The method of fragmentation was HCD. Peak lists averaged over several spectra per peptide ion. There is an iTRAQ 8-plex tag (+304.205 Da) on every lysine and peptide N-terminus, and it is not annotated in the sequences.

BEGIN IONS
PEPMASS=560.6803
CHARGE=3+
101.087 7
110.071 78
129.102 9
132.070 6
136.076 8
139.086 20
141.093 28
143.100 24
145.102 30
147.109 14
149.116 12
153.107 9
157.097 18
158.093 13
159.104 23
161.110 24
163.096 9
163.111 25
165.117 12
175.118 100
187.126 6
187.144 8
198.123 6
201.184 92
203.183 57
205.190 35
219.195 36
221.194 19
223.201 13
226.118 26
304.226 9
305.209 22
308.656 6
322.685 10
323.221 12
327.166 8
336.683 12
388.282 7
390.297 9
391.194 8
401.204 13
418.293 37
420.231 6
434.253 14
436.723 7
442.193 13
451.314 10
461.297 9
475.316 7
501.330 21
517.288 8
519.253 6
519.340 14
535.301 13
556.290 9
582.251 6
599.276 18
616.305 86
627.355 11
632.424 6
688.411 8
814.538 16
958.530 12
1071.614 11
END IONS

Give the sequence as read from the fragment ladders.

Taking the precursor at m/z 560.6803 with its charge of 3+, we get a neutral mass of 1679.019 Da.

y ions, from the C-terminus, starting at water plus a proton (19.018):
y1 175.118: +156.100 = R
y3 391.194: +216.076 = tentatively C + L/I, or D + T, or E + S, order unknown
y4 519.253: +128.059 = Q
y5 616.305: +97.052 = P
Difference between MH+ and the last y ion: 1063.72 = an open gap

b fragments, read from the N-terminus, starting with one proton (1.007):
b1 418.293: +417.286 = L/I with the terminal +304.21
b2 519.340: +101.047 = T
b3 632.424: +113.084 = L/I

The complement of y 616.305 lies 432.30 from b 632.424: K(+304.21)

Together the steps give LTLKPQ<gap 216.076>R, with each open stretch written as its mass. Mass does not tell L from I, so L stands for either.

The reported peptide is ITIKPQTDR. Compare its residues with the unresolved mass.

216.076: TD, 216.075 by calculation
Whole peptide: calculated 1679.019 Da, measured 1679.019.

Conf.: 99%
Labelled peaks: 158.093 -> y1-NH3; 175.118 -> y1; 305.209 -> cleaved tag; 308.656 -> y5 2+; 327.166 -> internal PQT; 390.297 -> a1; 391.194 -> y3; 418.293 -> b1; 442.193 -> internal PQTD; 501.330 -> b2-H2O; 519.253 -> y4; 519.340 -> b2; 599.276 -> y5-NH3; 616.305 -> y5; 632.424 -> b3